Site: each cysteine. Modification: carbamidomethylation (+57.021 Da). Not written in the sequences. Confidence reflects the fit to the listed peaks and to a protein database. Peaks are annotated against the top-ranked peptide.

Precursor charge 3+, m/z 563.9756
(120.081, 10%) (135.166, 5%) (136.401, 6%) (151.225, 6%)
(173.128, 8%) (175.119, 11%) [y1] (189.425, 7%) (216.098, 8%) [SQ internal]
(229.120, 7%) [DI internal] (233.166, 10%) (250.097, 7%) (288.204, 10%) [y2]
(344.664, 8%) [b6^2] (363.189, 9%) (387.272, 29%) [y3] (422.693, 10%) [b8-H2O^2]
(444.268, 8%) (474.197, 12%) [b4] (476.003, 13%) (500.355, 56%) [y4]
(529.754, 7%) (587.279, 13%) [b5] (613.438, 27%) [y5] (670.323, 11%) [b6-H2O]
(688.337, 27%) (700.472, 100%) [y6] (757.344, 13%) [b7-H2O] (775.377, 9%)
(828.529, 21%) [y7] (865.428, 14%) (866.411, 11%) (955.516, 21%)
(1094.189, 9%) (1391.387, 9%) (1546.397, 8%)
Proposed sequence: SRN(deam)DITSSQSLLVIR - 0.95
Modified residues: deamidation on N3
Molecular formula: C70H124N22O26
Theoretical neutral mass: 1688.9057 Da
Error: -0.4 ppm
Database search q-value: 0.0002
Taxon: Trichoplusia ni
Order not shown by the fragments: S1-D4

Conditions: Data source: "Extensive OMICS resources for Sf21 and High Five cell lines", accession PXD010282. Species listed for the study: Spodoptera frugiperda and Trichoplusia ni. Experimental condition: strain: High Five; material: cells; extract: tryptic peptides, high pH reversed-phase prefractionated; method: MaxQuant Andromeda peak list, HCD FTMS. Cleavage enzyme: trypsin. Fragment peaks have been charge-reduced to 1+ wherever their charge could be determined.